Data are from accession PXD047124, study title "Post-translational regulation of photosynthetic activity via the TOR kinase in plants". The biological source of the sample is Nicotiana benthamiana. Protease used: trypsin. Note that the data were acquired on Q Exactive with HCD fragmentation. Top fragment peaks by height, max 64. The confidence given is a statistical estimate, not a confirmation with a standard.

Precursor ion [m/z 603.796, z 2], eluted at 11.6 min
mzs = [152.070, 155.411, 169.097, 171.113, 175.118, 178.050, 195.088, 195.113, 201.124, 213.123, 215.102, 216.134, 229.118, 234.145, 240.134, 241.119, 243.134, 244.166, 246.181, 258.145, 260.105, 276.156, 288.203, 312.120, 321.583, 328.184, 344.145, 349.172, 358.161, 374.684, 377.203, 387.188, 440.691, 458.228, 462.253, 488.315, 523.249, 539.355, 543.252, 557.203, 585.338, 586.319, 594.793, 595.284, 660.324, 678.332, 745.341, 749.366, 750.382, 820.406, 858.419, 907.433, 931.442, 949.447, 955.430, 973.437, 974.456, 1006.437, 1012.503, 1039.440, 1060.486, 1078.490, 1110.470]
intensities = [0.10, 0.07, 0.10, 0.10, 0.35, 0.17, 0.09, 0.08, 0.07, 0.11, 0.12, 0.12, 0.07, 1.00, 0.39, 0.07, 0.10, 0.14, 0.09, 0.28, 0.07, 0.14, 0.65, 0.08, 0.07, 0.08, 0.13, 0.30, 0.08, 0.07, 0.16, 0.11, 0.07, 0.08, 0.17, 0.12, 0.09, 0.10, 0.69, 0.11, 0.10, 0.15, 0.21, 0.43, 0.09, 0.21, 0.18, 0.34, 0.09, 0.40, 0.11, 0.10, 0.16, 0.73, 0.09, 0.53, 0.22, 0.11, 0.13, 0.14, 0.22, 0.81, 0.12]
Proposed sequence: KEEAASELDSK (0.99)
Molecular formula: C49H83N13O22
Calculated mass: 1205.5776 Da
Explained intensity: 58%
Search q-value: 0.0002
Measured neutral mass: 1205.577 Da
Ions assigned:
201.124 → internal LD-28
216.134 → y2-18
229.118 → internal LD
234.145 → y2
240.134 → b2-18
241.119 → b2-17
243.134 → internal EL
258.145 → b2
349.172 → y3
358.161 → internal ELD
387.188 → b3
458.228 → b4
462.253 → y4
594.793 → precursor-18(2+)
595.284 → precursor-17(2+)
660.324 → y6-18
678.332 → y6
745.341 → b7
749.366 → y7
820.406 → y8
858.419 → b8
931.442 → y9-18
949.447 → y9
955.430 → b9-18
973.437 → b9
1060.486 → b10
1078.490 → y10